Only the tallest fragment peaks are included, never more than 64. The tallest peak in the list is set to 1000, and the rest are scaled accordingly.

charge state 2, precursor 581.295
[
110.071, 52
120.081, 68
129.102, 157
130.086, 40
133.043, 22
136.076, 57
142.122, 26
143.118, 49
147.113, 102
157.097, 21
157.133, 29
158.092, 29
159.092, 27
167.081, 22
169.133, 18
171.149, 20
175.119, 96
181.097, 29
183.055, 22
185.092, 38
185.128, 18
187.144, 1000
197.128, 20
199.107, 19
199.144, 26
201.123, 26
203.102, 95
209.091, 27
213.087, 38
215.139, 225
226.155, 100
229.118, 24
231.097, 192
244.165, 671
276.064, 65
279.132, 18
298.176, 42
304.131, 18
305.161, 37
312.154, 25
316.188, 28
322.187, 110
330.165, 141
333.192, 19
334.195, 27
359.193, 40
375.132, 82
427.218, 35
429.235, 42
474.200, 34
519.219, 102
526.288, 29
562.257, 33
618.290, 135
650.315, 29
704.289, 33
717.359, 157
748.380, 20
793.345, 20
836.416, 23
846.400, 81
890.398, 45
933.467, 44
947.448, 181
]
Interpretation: TLTEVVC[Carbamidomethyl]DPK
Match confidence: near certain
Elemental formula: C49H84N12O18S
Calculated mass: 1160.5747 Da
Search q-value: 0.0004
Observed mass: 1160.575 Da
Order not shown by the fragments: T1-L2
Ions assigned: 129.102: y1-H2O | 130.086: y1-NH3 | 133.043: immonium C(cam) | 147.113: y1 | 171.149: internal-VV-CO | 185.092: internal-DP-CO | 187.144: a2 | 197.128: b2-H2O | 199.144: internal-VV | 201.123: internal-EV-CO | 203.102: internal-TE-CO | 213.087: internal-DP | 215.139: b2 | 226.155: y2-H2O | 229.118: internal-EV | 231.097: internal-TE | 244.165: y2 | 276.064: internal-C[Carbamidomethyl]D | 298.176: b3-H2O | 312.154: internal-TEV-H2O | 316.188: b3 | 330.165: internal-TEV | 359.193: y3 | 375.132: internal-VC[Carbamidomethyl]D | 427.218: b4-H2O | 429.235: internal-TEVV | 474.200: internal-VVC[Carbamidomethyl]D | 519.219: y4 | 526.288: b5-H2O | 618.290: y5 | 717.359: y6 | 846.400: y7 | 947.448: y8

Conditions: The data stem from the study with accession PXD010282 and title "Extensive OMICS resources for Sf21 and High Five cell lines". The study covers Spodoptera frugiperda and Trichoplusia ni. The digest was prepared with trypsin. Note that fragments of known charge are reported as if singly charged.